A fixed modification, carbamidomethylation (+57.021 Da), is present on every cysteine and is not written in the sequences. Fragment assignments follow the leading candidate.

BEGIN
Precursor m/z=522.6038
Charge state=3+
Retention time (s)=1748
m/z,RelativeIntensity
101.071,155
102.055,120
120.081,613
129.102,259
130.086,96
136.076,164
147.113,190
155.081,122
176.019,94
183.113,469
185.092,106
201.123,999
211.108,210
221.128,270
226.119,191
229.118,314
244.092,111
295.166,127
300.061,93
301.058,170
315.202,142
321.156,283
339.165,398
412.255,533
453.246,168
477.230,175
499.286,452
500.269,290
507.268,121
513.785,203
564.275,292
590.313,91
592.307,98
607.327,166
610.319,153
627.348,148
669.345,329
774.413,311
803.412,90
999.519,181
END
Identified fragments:
147.113 → y1 +K
315.202 → y3 +PA
412.255 → y4 +P
499.286 → y5 +S
627.348 → y6 +Q
774.413 → y7 +F
999.519 → y9 +PQ
500.269 → y9^2
592.307 → y11^2 +PS
669.345 → y13^2 +PG
229.118 → b2 +Q(deam)V
129.102 → y1-H2O
130.086 → y1-NH3
610.319 → y6-NH3
211.108 → b2-H2O
102.055 → a1
201.123 → a2
155.081 → internal PG
185.092 → internal PS
226.119 → internal PQ
339.165 → internal PGPS
564.275 → internal PGPSPQ
101.071 → immonium Q
120.081 → immonium F
Plausible peptides:
1) Q(deam)VPGPSPQFQSPPAK	0.99
Monoisotopic mass: 1564.7886 Da | Precursor error: +0.6 ppm | Organism: Homo sapiens | Order not fixed by the main ion series: Q1-V2, P3-G4, P5-S6, P7-Q8, P13-A14

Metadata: Biological source: Homo sapiens. Sample conditions: strain: HUVEC; material: endothelial cell lysate immunoprecipitate; genotype: p130Cas 15F mutant overexpression; treatment: VEGF; time: 60 min; extract: p130Cas IP; method: nanoLC-MS/MS Q Exactive, label-free DDA. Note that fragmentation was by HCD.